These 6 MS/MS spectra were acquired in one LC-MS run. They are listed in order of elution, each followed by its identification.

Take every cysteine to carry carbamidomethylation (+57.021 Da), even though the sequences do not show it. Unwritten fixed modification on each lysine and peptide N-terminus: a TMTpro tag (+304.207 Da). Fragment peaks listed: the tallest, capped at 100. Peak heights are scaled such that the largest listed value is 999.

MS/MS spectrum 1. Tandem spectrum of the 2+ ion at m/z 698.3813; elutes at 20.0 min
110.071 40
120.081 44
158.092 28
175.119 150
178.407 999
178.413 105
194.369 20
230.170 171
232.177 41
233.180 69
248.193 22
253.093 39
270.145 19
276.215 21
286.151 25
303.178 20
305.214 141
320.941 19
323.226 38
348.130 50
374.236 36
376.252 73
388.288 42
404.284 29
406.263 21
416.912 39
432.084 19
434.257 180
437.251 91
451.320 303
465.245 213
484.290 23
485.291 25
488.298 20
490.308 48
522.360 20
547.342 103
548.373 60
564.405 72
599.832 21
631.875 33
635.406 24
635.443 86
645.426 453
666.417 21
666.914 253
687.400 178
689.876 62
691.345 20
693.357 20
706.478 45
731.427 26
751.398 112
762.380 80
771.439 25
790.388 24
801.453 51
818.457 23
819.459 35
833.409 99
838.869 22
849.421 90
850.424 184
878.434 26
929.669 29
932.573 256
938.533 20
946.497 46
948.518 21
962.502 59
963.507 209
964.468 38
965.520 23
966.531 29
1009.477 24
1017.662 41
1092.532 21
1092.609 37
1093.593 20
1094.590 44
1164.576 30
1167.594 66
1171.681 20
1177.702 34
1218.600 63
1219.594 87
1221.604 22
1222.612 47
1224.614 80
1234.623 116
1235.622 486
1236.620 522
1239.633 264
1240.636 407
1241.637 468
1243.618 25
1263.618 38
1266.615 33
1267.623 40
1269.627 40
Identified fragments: y1 +R at 175.119 | y2 +Q at 303.178 | y7 at 849.421 | y8 +L at 962.502 | b1 +E at 434.257 | b2 +L at 547.342 | b4 +PS at 731.427 | b5 +S at 818.457 | b6 +F at 965.520 | b7 +Q at 1093.593 | y1-NH3 at 158.092 | y2-NH3 at 286.151 | a1 at 406.263 | p-NH3++ at 689.876 | imm. F at 120.081 | tag ion at 305.214
Suggested sequence: ELPSSFQQR
Match confidence: fairly high, 90%
Calculated mass: 1394.7479 Da | Order not shown by the fragments: P3-S4

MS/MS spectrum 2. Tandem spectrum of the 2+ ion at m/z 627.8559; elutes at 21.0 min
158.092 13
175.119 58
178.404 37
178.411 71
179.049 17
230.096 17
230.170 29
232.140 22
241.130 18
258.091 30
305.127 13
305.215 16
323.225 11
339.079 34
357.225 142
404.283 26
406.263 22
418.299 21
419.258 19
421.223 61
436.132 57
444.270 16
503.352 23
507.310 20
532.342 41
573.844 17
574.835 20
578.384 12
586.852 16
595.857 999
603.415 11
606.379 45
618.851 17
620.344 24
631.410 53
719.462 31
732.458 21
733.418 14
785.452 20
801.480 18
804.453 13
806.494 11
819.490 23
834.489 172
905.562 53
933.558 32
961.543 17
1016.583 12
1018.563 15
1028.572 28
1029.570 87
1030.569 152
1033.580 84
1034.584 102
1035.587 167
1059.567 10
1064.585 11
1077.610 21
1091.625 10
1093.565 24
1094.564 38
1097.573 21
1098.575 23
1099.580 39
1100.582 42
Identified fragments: y1 +R at 175.119 | y3 +VM(ox) at 421.223 | b1 +T at 406.263 | b2 +T at 507.310 | b3 +V at 606.379 | b4 +L at 719.462 | b5 +D at 834.489 | b6 +V at 933.558 | y1-NH3 at 158.092 | y2-NH3 at 305.127 | y3-CH4SO at 357.225 | y7-CH4SO at 785.452 | a3 at 578.384 | a5 at 806.494 | a6 at 905.562 | p-CH4SO++ at 595.857 | p-H2O++ at 618.851 | tag ion at 305.215
Suggested sequence: TTVLDVM(ox)R
Match confidence: fairly high, 90%
Calculated mass: 1253.6974 Da | Order not shown by the fragments: none

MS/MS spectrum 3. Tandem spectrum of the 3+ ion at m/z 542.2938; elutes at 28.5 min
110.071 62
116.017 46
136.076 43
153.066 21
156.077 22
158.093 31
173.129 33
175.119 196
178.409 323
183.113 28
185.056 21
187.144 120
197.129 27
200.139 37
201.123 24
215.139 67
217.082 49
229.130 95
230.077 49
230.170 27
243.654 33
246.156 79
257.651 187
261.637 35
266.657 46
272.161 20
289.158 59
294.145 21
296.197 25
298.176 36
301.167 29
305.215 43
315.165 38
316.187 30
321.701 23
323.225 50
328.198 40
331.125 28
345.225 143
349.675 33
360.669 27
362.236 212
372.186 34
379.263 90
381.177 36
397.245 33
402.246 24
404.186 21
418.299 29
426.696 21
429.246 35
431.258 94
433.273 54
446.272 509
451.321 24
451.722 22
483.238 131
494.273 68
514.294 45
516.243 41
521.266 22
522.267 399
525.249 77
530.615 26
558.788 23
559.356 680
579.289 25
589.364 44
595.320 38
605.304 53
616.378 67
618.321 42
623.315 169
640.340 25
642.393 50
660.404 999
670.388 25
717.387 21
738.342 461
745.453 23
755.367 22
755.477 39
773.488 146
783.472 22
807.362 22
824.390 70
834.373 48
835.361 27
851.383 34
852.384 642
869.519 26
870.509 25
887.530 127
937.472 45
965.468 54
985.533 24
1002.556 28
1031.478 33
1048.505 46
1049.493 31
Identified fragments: y1 +R at 175.119 | y2 +A at 246.156 | y3 +V at 345.225 | y4 +T at 446.272 | y5 +L at 559.356 | y6 +T at 660.404 | y7 +L at 773.488 | y8 +N at 887.530 | y9 +D at 1002.556 | b1 +G at 362.236 | b2 +C at 522.267 | b3 +T at 623.315 | b4 +D at 738.342 | b5 +N at 852.384 | b6 +L at 965.468 | y1-NH3 at 158.093 | y2-NH3 at 229.130 | y3-NH3 at 328.198 | y4-NH3 at 429.246 | y6-H2O at 642.393 | y6-H2O++ at 321.701 | y7-H2O at 755.477 | y8-H2O at 869.519 | y8-NH3 at 870.509 | y9-NH3 at 985.533 | b3-H2O at 605.304 | b5-H2O at 834.373 | b5-NH3 at 835.361 | b7-H2O at 1048.505 | b7-NH3 at 1049.493 | a2 at 494.273 | a3 at 595.320 | a5 at 824.390 | a6 at 937.472 | TV-CO internal at 173.129 | TV-H2O internal at 183.113 | LT-CO internal at 187.144 | LT-H2O internal at 197.129 | TV internal at 201.123 | LT internal at 215.139 | TD internal at 217.082 | DN internal at 230.077 | TVA internal at 272.161 | TLT-H2O internal at 298.176 | TLT internal at 316.187 | TDN internal at 331.125 | tag ion at 305.215
Suggested sequence: GCTDNLTLTVAR
Match confidence: high, 99%
Calculated mass: 1623.8575 Da | Order not shown by the fragments: none

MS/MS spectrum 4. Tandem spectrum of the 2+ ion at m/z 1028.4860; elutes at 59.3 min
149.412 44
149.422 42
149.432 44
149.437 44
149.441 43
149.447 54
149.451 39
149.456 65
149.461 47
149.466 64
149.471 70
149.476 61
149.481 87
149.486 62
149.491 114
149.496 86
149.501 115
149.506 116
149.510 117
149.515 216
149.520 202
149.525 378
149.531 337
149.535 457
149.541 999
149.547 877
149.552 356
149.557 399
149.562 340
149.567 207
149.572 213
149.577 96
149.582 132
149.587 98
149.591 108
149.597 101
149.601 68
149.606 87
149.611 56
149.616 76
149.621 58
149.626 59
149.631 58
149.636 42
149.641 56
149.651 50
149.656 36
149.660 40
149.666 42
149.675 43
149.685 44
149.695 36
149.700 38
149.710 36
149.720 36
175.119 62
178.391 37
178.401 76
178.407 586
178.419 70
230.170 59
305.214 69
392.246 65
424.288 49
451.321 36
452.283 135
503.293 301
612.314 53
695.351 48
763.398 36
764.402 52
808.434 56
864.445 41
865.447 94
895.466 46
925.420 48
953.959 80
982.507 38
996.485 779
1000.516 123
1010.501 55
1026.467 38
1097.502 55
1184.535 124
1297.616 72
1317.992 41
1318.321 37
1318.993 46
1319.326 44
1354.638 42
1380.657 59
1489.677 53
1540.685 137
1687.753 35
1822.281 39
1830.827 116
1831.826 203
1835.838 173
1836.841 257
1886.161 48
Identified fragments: y1 +R at 175.119 | y4 +SQL at 503.293 | y7 +FCD at 925.420 | y8 +T at 1026.467 | y9 +A at 1097.502 | y10 +S at 1184.535 | y11 +I at 1297.616 | b1 +F at 452.283 | b2 +C at 612.314 | y12-CH4SO at 1380.657 | y13-CH4SO at 1540.685 | b3-CH4SO at 695.351 | b4-CH4SO at 808.434 | b5-CH4SO at 895.466 | b10-CH4SO at 1489.677 | a1 at 424.288 | p-CH4SO++ at 996.485 | tag ion at 305.214
Suggested sequence: FCM(ox)ISATFCDSQLR
Match confidence: fairly high, 90%
Calculated mass: 2054.9548 Da | Order not shown by the fragments: F8-D10, S11-L13

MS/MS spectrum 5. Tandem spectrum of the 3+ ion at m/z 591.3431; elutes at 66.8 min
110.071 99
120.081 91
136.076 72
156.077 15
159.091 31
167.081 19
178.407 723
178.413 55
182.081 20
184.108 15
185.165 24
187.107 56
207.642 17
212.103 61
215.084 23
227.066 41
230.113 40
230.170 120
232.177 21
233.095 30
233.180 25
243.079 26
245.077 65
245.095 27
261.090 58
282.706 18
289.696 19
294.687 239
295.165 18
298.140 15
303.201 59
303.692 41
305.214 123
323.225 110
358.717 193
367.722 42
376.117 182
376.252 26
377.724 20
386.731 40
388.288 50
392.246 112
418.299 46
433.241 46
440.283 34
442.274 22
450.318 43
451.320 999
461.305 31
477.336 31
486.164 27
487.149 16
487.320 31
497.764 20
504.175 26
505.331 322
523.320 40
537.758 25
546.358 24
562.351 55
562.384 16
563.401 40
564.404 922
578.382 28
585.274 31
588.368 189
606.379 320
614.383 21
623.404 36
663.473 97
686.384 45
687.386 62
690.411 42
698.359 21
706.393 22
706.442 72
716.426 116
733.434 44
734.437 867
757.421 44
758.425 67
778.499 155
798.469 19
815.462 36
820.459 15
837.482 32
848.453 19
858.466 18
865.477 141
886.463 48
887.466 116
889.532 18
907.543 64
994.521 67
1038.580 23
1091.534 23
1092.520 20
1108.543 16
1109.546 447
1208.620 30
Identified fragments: y1 +K at 451.320 | y2 +L at 564.404 | y2++ at 282.706 | y3 +V at 663.473 | y4 +D at 778.499 | y5 +E at 907.543 | y6 +M at 1038.580 | b1 +S at 392.246 | b2 +L at 505.331 | b3 +T at 606.379 | b4 +Q at 734.437 | b5 +M at 865.477 | b6 +E at 994.521 | b7 +D at 1109.546 | b8 +V at 1208.620 | y5-H2O at 889.532 | b2-H2O at 487.320 | b3-H2O at 588.368 | b4-H2O at 716.426 | b5-NH3 at 848.453 | b7-H2O at 1091.534 | b7-NH3 at 1092.520 | a2 at 477.336 | a3 at 578.382 | a4 at 706.442 | a5 at 837.482 | TQ-H2O internal at 212.103 | ED-H2O internal at 227.066 | TQ internal at 230.113 | ME-CO internal at 233.095 | ME-H2O internal at 243.079 | ED internal at 245.077 | ME internal at 261.090 | MED internal at 376.117 | QMED internal at 504.175 | tag ion at 305.214
Suggested sequence: SLTQMEDVLK
Match confidence: high, 99%
Calculated mass: 1771.0047 Da | Order not shown by the fragments: none

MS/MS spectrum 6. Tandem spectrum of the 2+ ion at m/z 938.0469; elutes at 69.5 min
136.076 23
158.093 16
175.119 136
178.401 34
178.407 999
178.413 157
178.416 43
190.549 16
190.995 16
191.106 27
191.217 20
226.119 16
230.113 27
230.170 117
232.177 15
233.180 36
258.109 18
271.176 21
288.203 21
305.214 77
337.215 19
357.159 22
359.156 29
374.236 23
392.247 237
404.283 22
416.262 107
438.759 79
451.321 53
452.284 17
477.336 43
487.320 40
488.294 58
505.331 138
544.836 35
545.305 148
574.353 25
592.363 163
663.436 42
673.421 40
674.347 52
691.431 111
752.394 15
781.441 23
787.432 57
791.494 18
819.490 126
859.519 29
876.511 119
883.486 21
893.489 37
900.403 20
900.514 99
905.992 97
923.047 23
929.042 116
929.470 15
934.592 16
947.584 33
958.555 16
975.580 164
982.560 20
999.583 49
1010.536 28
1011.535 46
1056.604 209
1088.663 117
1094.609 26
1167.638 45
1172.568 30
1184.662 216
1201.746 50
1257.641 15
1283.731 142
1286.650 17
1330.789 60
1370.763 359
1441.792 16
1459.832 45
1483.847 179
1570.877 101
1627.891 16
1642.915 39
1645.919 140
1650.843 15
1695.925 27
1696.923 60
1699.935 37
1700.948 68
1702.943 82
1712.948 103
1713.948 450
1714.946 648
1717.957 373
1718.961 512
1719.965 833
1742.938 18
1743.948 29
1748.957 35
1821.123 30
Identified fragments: y1 +R at 175.119 | y2 +L at 288.203 | y3 +Q at 416.262 | y4 +E at 545.305 | y5 +E at 674.347 | y6 +L at 787.432 | y7 +I at 900.514 | y8 +V at 999.583 | y9 +G at 1056.604 | y10 +Q at 1184.662 | y11 +V at 1283.731 | y12 +S at 1370.763 | y13 +I at 1483.847 | b1 +S at 392.247 | b2 +I at 505.331 | b3 +S at 592.363 | b4 +V at 691.431 | b5 +Q at 819.490 | b6 +G at 876.511 | b7 +V at 975.580 | b8 +I at 1088.663 | b9 +L at 1201.746 | b10 +E at 1330.789 | b11 +E at 1459.832 | y1-NH3 at 158.093 | y2-NH3 at 271.176 | y7-NH3 at 883.486 | y8-NH3 at 982.560 | y10-NH3 at 1167.638 | b2-H2O at 487.320 | b3-H2O at 574.353 | b4-H2O at 673.421 | b7-NH3 at 958.555 | b12-NH3 at 1570.877 | a2 at 477.336 | a4 at 663.436 | a5 at 791.494 | a7 at 947.584 | p-H2O++ at 929.042 | tag ion at 305.214
Suggested sequence: SISVQGVILEEQLR
Match confidence: high, 99%
Calculated mass: 1874.0798 Da | Order not shown by the fragments: none

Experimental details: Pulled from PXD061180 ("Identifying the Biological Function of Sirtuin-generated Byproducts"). Source species: Homo sapiens. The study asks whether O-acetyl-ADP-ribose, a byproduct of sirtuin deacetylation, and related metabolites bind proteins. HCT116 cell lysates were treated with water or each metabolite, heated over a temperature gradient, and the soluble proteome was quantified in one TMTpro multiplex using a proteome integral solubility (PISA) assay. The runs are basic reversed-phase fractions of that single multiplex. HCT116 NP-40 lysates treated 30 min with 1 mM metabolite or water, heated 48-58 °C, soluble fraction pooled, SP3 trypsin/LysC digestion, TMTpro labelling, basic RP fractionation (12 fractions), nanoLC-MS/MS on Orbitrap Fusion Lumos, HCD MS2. Sample details: strain: HCT116; material: cell lysate; extract: soluble fraction after 48-58 °C heat gradient; multiplexed treatments: water control, O-acetyl-ADP-ribose, ADP-ribose, nicotinamide, NAD, AMP (1 mM each). The peptides result from digestion with trypsin. These are HCD spectra acquired on Orbitrap Fusion Lumos.